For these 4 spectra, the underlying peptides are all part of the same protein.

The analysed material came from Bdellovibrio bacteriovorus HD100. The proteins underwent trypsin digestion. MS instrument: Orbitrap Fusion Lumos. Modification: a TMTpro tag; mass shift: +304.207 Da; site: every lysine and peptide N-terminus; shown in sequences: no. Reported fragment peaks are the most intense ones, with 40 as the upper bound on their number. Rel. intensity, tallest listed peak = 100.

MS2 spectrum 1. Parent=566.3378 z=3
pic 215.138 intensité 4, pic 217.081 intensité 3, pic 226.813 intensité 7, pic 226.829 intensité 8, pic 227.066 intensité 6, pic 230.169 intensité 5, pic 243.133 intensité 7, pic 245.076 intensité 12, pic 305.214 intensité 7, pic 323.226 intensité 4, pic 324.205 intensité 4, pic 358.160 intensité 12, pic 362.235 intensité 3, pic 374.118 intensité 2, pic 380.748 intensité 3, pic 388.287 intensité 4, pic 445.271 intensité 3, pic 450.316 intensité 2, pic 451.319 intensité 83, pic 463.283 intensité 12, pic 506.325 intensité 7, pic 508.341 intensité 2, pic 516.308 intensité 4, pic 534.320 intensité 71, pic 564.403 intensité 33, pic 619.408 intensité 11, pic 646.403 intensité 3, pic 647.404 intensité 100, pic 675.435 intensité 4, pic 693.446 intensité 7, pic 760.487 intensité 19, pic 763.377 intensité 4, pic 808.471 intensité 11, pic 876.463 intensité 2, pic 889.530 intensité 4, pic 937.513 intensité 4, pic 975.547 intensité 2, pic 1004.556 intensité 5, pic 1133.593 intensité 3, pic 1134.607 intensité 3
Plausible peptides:
  GTAILEDELK	very high, 99%
Fragment annotation: 215.138: int(LE-CO) | 217.081: int(ED-CO) | 227.066: int(ED-H2O) | 243.133: int(LE) | 245.076: int(ED) | 305.214: whole tag | 358.160: int(LED) | 362.235: b1+ | 374.118: int(EDE) | 445.271: b2-H2O+ | 451.319: y1+ | 463.283: b2+ | 506.325: a3+ | 516.308: b3-H2O+ | 534.320: b3+ | 564.403: y2+ | 619.408: a4+ | 647.404: b4+ | 675.435: y3-H2O+ | 693.446: y3+ | 760.487: b5+ | 808.471: y4+ | 889.530: b6+ | 937.513: y5+ | 1004.556: b7+ | 1133.593: b8+

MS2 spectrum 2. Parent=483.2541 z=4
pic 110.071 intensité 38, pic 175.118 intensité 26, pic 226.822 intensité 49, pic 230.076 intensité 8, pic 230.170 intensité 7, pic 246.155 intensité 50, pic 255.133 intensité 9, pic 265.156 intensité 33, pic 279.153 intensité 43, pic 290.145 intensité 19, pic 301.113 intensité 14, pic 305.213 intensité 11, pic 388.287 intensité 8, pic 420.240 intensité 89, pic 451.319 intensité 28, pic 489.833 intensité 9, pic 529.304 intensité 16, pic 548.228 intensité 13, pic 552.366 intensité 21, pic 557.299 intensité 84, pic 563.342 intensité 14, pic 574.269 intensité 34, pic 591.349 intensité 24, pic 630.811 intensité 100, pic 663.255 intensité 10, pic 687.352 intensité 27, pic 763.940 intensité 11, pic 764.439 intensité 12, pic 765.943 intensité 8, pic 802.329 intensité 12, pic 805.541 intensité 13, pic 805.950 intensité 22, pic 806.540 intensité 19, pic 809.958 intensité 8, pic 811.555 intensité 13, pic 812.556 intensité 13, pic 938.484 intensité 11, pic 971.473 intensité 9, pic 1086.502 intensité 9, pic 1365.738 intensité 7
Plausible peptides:
  DHILNTIRDEEDR	very high, 99%
Fragment annotation: 110.071: imm(H) | 175.118: y1+ | 279.153: b2++ | 290.145: y2+ | 305.213: whole tag | 420.240: b1+ | 529.304: a2+ | 548.228: y4+ | 557.299: b2+ | 574.269: y9++ | 630.811: y10++ | 663.255: y5+ | 687.352: y11++ | 802.329: y6-NH3+ | 1365.738: b9-NH3+

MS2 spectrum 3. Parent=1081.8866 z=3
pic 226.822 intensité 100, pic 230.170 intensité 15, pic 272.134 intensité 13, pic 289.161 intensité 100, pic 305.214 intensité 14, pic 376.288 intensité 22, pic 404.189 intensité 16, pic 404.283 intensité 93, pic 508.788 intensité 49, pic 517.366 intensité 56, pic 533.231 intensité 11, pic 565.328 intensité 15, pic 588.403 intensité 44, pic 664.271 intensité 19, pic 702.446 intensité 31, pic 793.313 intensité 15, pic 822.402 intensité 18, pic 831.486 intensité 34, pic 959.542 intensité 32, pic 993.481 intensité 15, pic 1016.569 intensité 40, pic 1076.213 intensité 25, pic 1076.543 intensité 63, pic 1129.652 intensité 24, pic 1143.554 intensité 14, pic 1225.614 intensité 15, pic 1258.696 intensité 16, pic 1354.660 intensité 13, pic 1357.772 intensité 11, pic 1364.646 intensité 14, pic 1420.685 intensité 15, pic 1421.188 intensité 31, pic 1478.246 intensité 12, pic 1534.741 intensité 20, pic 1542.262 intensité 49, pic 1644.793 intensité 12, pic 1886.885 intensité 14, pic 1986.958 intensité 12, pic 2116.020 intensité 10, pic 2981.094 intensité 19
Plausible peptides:
  VIANEQGIEVNEAAFEKEMEDNR	very high, 99%
Fragment annotation: 272.134: y2-NH3+ | 289.161: y2+ | 305.214: whole tag | 376.288: a1+ | 404.189: y3+ | 404.283: b1+ | 517.366: b2+ | 533.231: y4+ | 588.403: b3+ | 664.271: y5+ | 702.446: b4+ | 793.313: y6+ | 822.402: y11++ | 831.486: b5+ | 959.542: b6+ | 993.481: y14++ | 1016.569: b7+ | 1076.213: prec-NH3+++ | 1076.543: prec-NH3+++ iso1 | 1129.652: b8+ | 1225.614: y7+ | 1258.696: b9+ | 1354.660: y8+ | 1357.772: b10+ | 1420.685: y22++ | 1421.188: y22++ iso1 | 1478.246: b21++ | 1886.885: y13+

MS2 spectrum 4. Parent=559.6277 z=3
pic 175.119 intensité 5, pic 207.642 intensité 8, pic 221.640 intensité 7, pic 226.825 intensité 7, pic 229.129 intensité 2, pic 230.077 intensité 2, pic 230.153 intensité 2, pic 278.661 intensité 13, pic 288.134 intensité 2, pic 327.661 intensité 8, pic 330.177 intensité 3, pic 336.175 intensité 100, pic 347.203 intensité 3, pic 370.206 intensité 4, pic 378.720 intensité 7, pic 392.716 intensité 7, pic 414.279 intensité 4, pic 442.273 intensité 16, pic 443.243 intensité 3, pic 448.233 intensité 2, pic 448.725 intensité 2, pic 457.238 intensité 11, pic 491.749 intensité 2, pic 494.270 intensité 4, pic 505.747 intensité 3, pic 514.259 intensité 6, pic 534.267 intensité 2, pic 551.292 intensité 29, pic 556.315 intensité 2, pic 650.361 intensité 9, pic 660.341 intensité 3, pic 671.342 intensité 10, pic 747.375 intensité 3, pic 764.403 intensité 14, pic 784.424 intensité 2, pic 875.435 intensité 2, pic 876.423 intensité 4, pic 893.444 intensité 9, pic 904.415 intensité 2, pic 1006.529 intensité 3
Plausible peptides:
  HNDLENVGFTAR	very high, 99%
Fragment annotation: 175.119: y1+ | 221.640: b1++ | 229.129: y2-NH3+ | 230.077: int(ND) | 278.661: b2++ | 327.661: b3-NH3++ | 330.177: y3-NH3+ | 336.175: b3++ | 347.203: y3+ | 392.716: b4++ | 414.279: a1+ | 442.273: b1+ | 448.233: b5-H2O++ | 448.725: b5-NH3++ | 457.238: b5++ | 494.270: y4+ | 505.747: b6-NH3++ | 514.259: b6++ | 534.267: y5-NH3+ | 551.292: y5+ | 556.315: b2+ | 650.361: y6+ | 671.342: b3+ | 747.375: y7-NH3+ | 764.403: y7+ | 784.424: b4+ | 875.435: y8-H2O+ | 876.423: y8-NH3+ | 893.444: y8+ | 1006.529: y9+

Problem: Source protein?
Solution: Alanine--tRNA ligase (alaS, P61698).

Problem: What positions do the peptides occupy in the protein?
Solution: HNDLENVGFTAR (73-84), DHILNTIRDEEDR (358-370), GTAILEDELK (378-387), VIANEQGIEVNEAAFEKEMEDNR (418-440).

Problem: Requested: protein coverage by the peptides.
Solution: 58 out of 907 residues (6%).